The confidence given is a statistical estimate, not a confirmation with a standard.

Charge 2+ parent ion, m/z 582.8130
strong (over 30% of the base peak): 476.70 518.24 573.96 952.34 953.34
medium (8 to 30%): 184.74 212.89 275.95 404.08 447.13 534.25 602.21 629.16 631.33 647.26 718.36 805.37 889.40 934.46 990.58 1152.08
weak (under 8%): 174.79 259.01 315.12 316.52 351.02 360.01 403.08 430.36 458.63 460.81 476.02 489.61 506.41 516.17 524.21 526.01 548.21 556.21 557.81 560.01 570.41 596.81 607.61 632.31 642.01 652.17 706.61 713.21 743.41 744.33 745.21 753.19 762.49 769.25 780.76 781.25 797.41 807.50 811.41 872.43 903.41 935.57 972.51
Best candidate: IVFSSLNQTR
Posterior probability: 99%
PTMs: none | Molecular formula: C51H85N15O16 | Calculated monoisotopic mass: 1163.6299 Da | Error: -15.8 ppm | Explained intensity: 69% | Neutral mass: 1163.611 Da | Residues the ladder does not order: I1-V2
Matched peaks:
* 573.96 = prec-H2O++
* 476.70 = y8++
* 952.34 = y8
* 518.24 = y4
* 805.37 = y7
* 647.26 = b6
* 275.95 = y2
* 631.33 = y5
* 212.89 = b2
* 718.36 = y6
* 934.46 = y8-H2O
* 990.58 = b9
* 889.40 = b8
* 534.25 = b5
* 629.16 = b6-H2O
* 404.08 = y3
* 447.13 = b4
* 516.17 = b5-H2O
* 632.31 = y5 iso1
* 972.51 = b9-H2O
* 935.57 = y8-H2O iso1
* 744.33 = b7-NH3
* 743.41 = b7-H2O
* 872.43 = b8-NH3
* 403.08 = y7++
* 259.01 = y2-NH3

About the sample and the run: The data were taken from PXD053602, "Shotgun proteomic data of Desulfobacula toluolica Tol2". The material is from Desulfobacula toluolica Tol2. Sample details: strain: Tol2; material: cells. Digest: trypsin. The instrument was Bruker Daltonics amaZon series. Fragment tolerance: 0.5 m/z.